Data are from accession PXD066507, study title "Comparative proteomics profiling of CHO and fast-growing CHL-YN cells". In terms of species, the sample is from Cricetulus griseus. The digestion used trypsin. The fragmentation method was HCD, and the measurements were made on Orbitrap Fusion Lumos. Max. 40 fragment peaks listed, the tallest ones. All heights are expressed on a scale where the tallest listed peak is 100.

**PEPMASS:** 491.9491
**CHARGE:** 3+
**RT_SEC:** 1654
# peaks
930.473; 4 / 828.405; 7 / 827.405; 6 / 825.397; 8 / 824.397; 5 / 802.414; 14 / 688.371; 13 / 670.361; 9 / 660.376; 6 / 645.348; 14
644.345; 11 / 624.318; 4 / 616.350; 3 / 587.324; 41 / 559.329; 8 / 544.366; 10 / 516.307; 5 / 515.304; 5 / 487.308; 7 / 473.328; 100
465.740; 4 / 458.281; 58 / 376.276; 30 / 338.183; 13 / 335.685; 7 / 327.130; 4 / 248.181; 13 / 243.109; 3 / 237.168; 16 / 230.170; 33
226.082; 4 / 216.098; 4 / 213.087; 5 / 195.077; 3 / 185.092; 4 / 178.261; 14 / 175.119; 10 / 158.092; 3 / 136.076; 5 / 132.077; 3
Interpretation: [TMT6plex]-K[Succinyl]ETNQAPK[TMT6plex]
Confidence: probable, 90%
Formula: C58[13C]8H110N14[15N]2O21
Calculated monoisotopic mass: 1472.8241 Da
Intensity explained: 70%
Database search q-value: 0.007
Annotated peaks: 216.098 [int(TN)], 230.170 [whole tag], 237.168 [y2++], 243.109 [int(NQ)], 335.685 [b3-H2O++], 376.276 [y1], 458.281 [b1], 465.740 [b5++], 473.328 [y2], 544.366 [y3], 559.329 [a2], 587.324 [b2], 660.376 [a3], 670.361 [b3-H2O], 688.371 [b3], 802.414 [b4], 930.473 [b5]